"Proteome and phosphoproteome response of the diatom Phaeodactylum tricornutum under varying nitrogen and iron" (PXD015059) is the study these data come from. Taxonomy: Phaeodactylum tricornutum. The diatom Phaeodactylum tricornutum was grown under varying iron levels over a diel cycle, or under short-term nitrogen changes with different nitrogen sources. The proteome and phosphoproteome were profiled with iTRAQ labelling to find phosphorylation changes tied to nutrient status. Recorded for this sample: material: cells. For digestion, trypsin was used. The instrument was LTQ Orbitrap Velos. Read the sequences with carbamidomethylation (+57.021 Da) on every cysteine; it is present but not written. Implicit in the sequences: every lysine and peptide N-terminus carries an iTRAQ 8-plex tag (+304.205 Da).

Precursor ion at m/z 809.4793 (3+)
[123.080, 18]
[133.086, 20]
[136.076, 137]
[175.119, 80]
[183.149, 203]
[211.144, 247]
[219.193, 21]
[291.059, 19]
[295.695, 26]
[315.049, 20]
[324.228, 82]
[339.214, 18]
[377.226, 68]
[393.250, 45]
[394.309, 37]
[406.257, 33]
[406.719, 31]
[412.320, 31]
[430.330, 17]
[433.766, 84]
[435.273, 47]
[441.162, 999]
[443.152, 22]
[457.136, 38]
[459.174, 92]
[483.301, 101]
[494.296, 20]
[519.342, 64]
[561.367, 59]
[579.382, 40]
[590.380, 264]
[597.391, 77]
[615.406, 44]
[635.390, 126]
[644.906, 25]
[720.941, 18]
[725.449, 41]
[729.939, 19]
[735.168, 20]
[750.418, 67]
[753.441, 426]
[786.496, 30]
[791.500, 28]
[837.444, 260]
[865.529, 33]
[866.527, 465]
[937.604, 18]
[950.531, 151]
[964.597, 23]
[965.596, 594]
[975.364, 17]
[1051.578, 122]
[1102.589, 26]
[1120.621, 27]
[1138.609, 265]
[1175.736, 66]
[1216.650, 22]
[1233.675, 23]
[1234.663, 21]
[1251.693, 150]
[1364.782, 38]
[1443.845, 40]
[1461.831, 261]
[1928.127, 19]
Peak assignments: 175.119 y1, 435.273 y3, 635.390 y5, 750.418 y6, 837.444 y7, 950.531 y8, 1051.578 y9, 1138.609 y10, 1251.693 y11, 1364.782 y12, 1461.831 y13, 406.257 b1, 519.342 b2, 590.380 b3, 753.441 b4, 866.527 b5, 965.596 b6, 1175.736 b8, 1233.675 y11-18, 1234.663 y11-17, 725.449 a4, 937.604 a6, 183.149 int(PL-28), 211.144 int(PL), 324.228 int(PLL), 136.076 immonium Y
Candidate: TLAYLVPLLSTLSDSLFLR
Confidence: firm
Close rivals: none close
Formula: C107[13C]7H188N25[15N]O31
Theoretical neutral mass: 2425.4139 Da
Explained intensity: 65%
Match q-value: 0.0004
Source protein: ATP-dependent RNA helicase (PHATRDRAFT_43245, B7FR43)
Residues: 858-876
Taxon: Phaeodactylum tricornutum
Stretches of unproven order: S15-L16, F17-L18